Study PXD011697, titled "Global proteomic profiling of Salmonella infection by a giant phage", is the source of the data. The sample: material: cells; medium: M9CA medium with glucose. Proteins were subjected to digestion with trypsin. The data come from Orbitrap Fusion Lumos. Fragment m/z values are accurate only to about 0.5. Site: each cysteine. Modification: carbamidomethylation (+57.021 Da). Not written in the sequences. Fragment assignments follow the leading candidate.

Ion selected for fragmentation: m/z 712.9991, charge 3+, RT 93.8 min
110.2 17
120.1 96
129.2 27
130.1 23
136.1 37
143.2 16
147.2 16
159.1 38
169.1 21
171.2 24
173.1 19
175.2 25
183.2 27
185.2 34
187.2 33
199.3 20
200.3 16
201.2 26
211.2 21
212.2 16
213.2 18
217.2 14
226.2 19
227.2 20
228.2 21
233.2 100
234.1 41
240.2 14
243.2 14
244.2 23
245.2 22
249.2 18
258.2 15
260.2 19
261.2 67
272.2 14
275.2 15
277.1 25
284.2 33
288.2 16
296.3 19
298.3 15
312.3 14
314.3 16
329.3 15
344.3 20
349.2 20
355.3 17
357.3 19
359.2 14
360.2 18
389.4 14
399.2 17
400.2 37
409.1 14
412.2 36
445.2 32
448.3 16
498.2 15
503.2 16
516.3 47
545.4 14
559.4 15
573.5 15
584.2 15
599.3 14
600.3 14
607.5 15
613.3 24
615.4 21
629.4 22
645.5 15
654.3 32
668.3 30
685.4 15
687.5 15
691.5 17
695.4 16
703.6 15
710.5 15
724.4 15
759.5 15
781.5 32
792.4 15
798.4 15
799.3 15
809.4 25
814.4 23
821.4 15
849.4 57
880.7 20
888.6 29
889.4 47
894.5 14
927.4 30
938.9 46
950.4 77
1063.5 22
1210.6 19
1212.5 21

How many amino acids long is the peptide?
A total of 17 residues.

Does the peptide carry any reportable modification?
Yes. What should be reported: oxidation on M1.

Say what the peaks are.
imm F = 120.1; imm Y = 136.1; imm W = 159.1; y1 = 175.2; b2 = 277.1; b7²⁺ = 400.2; b4 = 445.2; y3-H2O = 448.3; b5-H2O = 498.2; b5 = 516.3; b6 = 613.3; y4 = 629.4; y5 = 792.4; y6 = 849.4; b8 = 927.4; y7 = 950.4; y8 = 1063.5; y9 = 1210.6

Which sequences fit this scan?
M[Oxidation]EPAAPWQFITGYYQYR
Estimated confidence: almost certain
Other possibilities: none

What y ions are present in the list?
y1, y4, y5, y6, y7, y8 and y9.

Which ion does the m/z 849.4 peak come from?
m/z 849.4 = y6; the last 6 residues (GYYQYR), charge 1+.

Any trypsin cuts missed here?
Missed cleavages: none.